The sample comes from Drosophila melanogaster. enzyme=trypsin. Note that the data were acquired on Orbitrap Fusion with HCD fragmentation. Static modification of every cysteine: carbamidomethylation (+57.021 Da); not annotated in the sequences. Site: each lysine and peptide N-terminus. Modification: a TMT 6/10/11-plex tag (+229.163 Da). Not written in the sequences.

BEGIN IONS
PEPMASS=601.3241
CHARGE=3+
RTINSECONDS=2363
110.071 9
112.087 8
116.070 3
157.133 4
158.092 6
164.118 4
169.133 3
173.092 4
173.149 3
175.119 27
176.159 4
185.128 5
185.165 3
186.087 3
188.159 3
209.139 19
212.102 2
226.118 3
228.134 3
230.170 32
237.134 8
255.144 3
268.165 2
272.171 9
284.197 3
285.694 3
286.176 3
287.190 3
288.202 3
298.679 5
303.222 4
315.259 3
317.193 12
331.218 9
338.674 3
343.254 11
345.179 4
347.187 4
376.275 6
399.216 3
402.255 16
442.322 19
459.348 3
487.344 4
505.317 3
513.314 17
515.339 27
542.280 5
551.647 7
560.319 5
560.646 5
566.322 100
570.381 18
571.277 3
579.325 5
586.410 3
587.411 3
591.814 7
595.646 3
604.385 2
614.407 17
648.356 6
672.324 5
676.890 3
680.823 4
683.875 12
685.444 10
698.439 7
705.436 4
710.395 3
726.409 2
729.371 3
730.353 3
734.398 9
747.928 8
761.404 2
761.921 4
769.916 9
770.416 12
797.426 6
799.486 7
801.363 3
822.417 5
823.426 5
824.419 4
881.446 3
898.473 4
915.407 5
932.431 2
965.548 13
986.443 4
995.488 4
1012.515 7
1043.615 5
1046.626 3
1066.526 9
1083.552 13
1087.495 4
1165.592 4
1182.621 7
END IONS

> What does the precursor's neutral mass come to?
With 1.00728 as the proton mass, (m/z − 1.00728) × 3 = 1800.950 Da.

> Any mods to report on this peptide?
No, there is none to report.

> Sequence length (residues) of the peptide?
Residues: 13.

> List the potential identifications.
LVQQTANETCRPR (prob. 99%)

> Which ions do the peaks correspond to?
175.12 y1 +R; 272.17 y2 +P; 345.18 y5(2+) +TCR; 932.43 y7 +NE; 680.82 y11(2+); 730.35 y12(2+) +V; 343.25 b1 +L; 442.32 b2 +V; 570.38 b3 +Q; 698.44 b4 +Q; 799.49 b5 +T; 158.09 y1-NH3; 255.14 y2-NH3; 571.28 y4-NH3; 672.32 y5-NH3; 801.36 y6-NH3; 915.41 y7-NH3; 986.44 y8-NH3; 1087.50 y9-NH3; 315.26 a1; 595.65 prec-NH3(3+); 112.09 Imm-R-NH3; 230.17 cleaved tag

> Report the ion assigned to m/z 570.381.
m/z 570.381 is labelled b3, which refers to the first 3 residues (LVQ), charge 1+.

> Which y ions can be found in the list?
y1, y2, y5, y7, y11 and y12.